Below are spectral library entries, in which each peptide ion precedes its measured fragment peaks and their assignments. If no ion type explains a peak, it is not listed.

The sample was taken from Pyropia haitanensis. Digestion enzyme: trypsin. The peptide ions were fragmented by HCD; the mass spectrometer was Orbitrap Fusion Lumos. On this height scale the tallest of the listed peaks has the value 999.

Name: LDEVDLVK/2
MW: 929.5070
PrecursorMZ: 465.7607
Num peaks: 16
129.1021 480 y1-H2O
130.0862 176 y1-NH3
147.1120 492 y1
201.1228 387 a2
229.1195 487 b2
246.1804 211 y2
328.1851 135 internal-VDL
359.2677 212 y3
457.2351 241 b4
459.1725 403 internal-DEVD
474.2921 242 y4
572.2557 286 b5
573.3664 178 y5
702.4044 502 y6
799.4349 137 y7-H2O
817.4368 999 y7
Confidence: very high, 99%

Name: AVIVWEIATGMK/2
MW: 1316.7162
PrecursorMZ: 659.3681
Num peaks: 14
129.1025 99 y1-H2O
143.1180 397 a2
147.1120 134 y1
159.0923 125 imm. W
171.1121 422 b2
284.1976 506 b3
335.1758 105 y3
436.2169 219 y4
507.2579 204 y5
620.3369 185 y6
749.3918 302 y7
935.4662 999 y8
1034.5271 522 y9
1147.6381 238 y10
Confidence: very high, 99%

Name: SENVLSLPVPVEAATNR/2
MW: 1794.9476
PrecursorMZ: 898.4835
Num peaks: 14
175.1192 49 y1
214.1183 30 internal-NV
217.0815 50 b2
331.1258 148 b3
402.1987 68 a4
430.1928 84 b4
532.2842 36 y5
612.3019 69 b6-H2O
840.4136 25 y8-NH3
857.4531 146 y8
1053.5693 999 y10
1166.6504 103 y11
1253.6873 287 y12
1366.7725 136 y13
Confidence: very high, 99%